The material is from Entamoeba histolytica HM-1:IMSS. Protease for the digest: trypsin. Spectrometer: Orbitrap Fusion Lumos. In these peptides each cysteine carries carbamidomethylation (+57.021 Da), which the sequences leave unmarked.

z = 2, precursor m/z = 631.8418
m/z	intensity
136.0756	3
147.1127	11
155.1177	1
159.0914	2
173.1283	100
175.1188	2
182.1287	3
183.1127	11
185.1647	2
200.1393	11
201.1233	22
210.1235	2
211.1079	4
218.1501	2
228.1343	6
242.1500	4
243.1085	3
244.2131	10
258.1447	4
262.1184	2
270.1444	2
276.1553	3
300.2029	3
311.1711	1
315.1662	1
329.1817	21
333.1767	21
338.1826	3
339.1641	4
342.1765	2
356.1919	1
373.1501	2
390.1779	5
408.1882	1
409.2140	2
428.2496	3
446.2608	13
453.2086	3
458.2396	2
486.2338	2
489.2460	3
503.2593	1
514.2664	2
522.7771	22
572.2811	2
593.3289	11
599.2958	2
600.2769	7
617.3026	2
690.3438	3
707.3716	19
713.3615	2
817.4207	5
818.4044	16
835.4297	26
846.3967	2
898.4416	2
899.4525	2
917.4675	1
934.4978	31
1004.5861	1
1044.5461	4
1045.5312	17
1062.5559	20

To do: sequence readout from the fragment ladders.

The precursor is at m/z 631.8418, its charge is 2+, and its neutral mass is 1261.669 Da.

Reading the y ions from the C-terminus, with water plus a proton (19.018) as the start:
y1 147.1127: +128.0949 = K
y2 276.1553: +129.0426 = E
y3 333.1767: +57.0214 = G
y4 446.2608: +113.0841 = L/I
y5 593.3289: +147.0681 = F
y6 707.3716: +114.0427 = N
y7 835.4297: +128.0581 = Q
y8 934.4978: +99.0681 = V
y9 1062.5559: +128.0581 = Q
From the last y ion to the whole peptide (MH+): 200.12 = a gap that could be L/I + S, or T + V

b series from the N-terminal end, starting value H+ (1.007):
b2 201.1233: +200.1160 = a gap that could be L/I + S, or T + V
b3 329.1817: +128.0584 = Q
b4 428.2496: +99.0679 = V
b? 817.4207: +389.1711 = a gap, not read here

Result: [200.1160 Da]QVQNFLGEK, incomplete where a mass is shown. I and L are not distinguished.

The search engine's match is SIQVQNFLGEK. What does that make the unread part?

The gap of 200.1160 is SI, calculated 200.116.
The peptide's calculated mass is 1261.667 Da.

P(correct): 0.99
Peak assignments:
ion	m/z
y1	147.1127
a2	173.1283
b2-H2O	183.1127
QV-CO internal	200.1393
b2	201.1233
QV internal	228.1343
IQ internal	242.1500
QN internal	243.1085
y2-H2O	258.1447
NF internal	262.1184
y2	276.1553
b3-H2O	311.1711
y3-H2O	315.1662
b3	329.1817
y3	333.1767
VQN internal	342.1765
QVQ internal	356.1919
QNF internal	390.1779
y7-H2O++	409.2140
b4	428.2496
y4	446.2608
VQNF internal	489.2460
QNFL internal	503.2593
y9-H2O++	522.7771
y5	593.3289
y6-NH3	690.3438
y6	707.3716
b7	817.4207
y7-NH3	818.4044
y7	835.4297
y8-NH3	917.4675
y8	934.4978
y9-H2O	1044.5461
y9-NH3	1045.5312
y9	1062.5559